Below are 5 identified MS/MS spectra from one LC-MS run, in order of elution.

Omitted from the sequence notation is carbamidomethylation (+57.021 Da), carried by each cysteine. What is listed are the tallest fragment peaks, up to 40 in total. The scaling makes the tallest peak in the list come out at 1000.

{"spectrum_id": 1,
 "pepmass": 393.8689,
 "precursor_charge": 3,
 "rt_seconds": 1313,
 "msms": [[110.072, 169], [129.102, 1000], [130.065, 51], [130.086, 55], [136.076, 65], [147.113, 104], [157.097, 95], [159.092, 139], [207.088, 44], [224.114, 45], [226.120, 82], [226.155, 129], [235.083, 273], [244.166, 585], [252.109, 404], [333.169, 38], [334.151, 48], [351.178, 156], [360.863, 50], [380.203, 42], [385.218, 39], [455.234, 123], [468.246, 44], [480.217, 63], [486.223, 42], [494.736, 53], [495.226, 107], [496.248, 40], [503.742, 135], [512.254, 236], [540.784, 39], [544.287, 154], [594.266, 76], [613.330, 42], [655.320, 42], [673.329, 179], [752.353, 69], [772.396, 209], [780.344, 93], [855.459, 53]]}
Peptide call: GVNHVEGGWPK (99%)
Chemical formula: C53H78N16O15; Monoisotopic mass: 1178.5833 Da; Explained intensity: 74%; Bonds covered: 7 of 10
Annotated peaks: 129.102 a2+; 244.166 y2+; 252.109 internal NH; 512.254 y9++; 772.396 y7+; 673.329 y6+; 110.072 imm H; 351.178 internal VNH; 544.287 y5+; 159.092 imm W; 503.742 y9-NH3++; 226.155 y2-H2O+; 455.234 y8++; 147.113 y1+; 157.097 b2+; 480.217 internal NHVE; 130.086 y1-NH3+; 224.114 internal NH-CO; 655.320 y6-H2O+

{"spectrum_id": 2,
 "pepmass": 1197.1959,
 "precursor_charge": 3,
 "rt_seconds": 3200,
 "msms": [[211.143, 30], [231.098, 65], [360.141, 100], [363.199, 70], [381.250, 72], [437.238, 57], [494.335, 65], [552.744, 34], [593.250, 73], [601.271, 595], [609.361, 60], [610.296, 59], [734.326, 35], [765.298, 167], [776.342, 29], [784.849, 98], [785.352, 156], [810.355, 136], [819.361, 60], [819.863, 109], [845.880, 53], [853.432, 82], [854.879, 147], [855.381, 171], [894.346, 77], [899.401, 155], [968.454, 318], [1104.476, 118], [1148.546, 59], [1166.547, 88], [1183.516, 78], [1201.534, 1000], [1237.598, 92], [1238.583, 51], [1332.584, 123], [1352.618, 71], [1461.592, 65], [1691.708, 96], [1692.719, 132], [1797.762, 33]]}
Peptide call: (ac)-LGLGIDEDDPTADDTSAAVTEEMPPLEGDDDTSR (90%)
Chemical formula: C146H229N37O66S; Monoisotopic mass: 3588.5421 Da; Explained intensity: 57%; Bonds covered: 9 of 33
Annotated peaks: 1201.534 y11+; 601.271 y11++; 765.298 y7+; 1692.719 y15+ 13C; 1332.584 y12+; 1104.476 y10+; 360.141 internal TEE; 1691.708 y15+; 1183.516 y11-H2O+; 894.346 y8+; 593.250 y5+; 363.199 y3+; 231.098 internal TE; 1461.592 y13+; 437.238 internal PPLE; 552.744 y10++; 211.143 internal PL

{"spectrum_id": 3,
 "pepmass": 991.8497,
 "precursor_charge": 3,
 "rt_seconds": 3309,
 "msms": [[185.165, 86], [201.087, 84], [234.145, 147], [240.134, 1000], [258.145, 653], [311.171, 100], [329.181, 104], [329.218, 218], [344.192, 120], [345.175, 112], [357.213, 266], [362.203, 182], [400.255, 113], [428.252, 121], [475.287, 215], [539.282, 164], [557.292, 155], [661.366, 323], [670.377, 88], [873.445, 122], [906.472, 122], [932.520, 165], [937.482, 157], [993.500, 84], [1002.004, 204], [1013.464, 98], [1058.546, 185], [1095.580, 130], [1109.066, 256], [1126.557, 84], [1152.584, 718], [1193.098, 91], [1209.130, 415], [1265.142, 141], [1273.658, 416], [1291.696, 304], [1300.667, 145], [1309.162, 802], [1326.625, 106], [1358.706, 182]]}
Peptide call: GSLVAELSTIESSHRDPVYGTIWLQSK (99%)
Chemical formula: C132H209N35O43; Monoisotopic mass: 2972.5244 Da; Explained intensity: 90%; Bonds covered: 16 of 26
Annotated peaks: 240.134 b3-H2O+; 1309.162 y23++; 1152.584 y20++; 258.145 b3+; 1273.658 y22++; 1209.130 y21++; 661.366 y5+; 1291.696 y11+; 357.213 b4+; 1109.066 y19++; 329.218 a4+; 475.287 y4+; 1002.004 y17++; 1058.546 y18++; 1358.706 y24++; 362.203 y3+; 932.520 y8+; 539.282 b6-H2O+; 937.482 y16++; 557.292 b6+; 234.145 y2+; 1265.142 y22-NH3++; 1095.580 y9+; 428.252 b5+; 344.192 y3-H2O+; 400.255 a5+; 345.175 y3-NH3+; 329.181 internal LQS; 311.171 internal LQS-H2O; 670.377 b7+; 201.087 internal AE

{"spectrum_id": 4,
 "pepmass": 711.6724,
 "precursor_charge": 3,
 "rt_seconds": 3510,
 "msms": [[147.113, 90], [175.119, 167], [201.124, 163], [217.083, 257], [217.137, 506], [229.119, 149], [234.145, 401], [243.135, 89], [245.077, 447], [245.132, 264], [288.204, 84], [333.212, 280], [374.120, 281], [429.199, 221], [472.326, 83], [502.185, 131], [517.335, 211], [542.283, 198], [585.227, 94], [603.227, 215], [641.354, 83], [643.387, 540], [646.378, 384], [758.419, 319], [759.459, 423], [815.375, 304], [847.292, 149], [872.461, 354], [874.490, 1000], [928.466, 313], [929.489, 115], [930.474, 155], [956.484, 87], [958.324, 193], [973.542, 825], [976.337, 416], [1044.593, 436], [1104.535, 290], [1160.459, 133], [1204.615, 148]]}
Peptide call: DEEQTDEELAVDLEALVSK (99%)
Chemical formula: C89H145N21O39; Monoisotopic mass: 2132.0009 Da; Explained intensity: 54%; Bonds covered: 14 of 18
Annotated peaks: 874.490 y8+; 245.077 b2+; 1044.593 y10+; 759.459 y7+; 976.337 b8+; 234.145 y2+; 646.378 y6+; 374.120 b3+; 333.212 y3+; 217.083 a2+; 429.199 internal DLEA; 603.227 b5+; 517.335 y5+; 958.324 b8-H2O+; 201.124 internal DL-CO; 229.119 internal DL; 847.292 b7+; 1160.459 b10+; 147.113 y1+; 243.135 internal EL

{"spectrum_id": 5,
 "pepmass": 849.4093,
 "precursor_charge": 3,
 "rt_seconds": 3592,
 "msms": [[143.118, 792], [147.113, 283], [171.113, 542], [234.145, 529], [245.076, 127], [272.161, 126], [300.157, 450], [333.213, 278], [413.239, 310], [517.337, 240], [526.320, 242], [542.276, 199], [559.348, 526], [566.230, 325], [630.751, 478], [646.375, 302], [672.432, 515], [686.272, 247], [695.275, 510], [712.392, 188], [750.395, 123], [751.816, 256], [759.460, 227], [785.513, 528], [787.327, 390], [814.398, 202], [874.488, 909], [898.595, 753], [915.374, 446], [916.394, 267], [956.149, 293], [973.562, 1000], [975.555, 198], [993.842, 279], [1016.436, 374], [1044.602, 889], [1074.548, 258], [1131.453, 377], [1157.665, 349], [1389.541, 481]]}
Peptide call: AEGRDEEQTDEELAVDLEALVSK (99%)
Chemical formula: C105H172N28O45; Monoisotopic mass: 2545.2031 Da; Explained intensity: 67%; Bonds covered: 15 of 22
Annotated peaks: 973.562 y9+; 874.488 y8+; 1044.602 y10+; 143.118 internal AV-CO; 171.113 internal AV; 234.145 y2+; 695.275 b12++; 1389.541 b12+; 630.751 b11++; 915.374 b8+; 787.327 b7+; 1131.453 b10+; 1016.436 b9+; 1157.665 y11+; 566.230 b10++; 413.239 internal ELAV; 646.375 y6+; 147.113 y1+; 333.213 y3+; 751.816 b13++; 686.272 b12-H2O++; 517.337 y5+; 759.460 y7+; 245.076 internal DE

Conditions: Organism: Homo sapiens. Peptides were generated by digestion with trypsin. For these spectra the fragmentation method was HCD.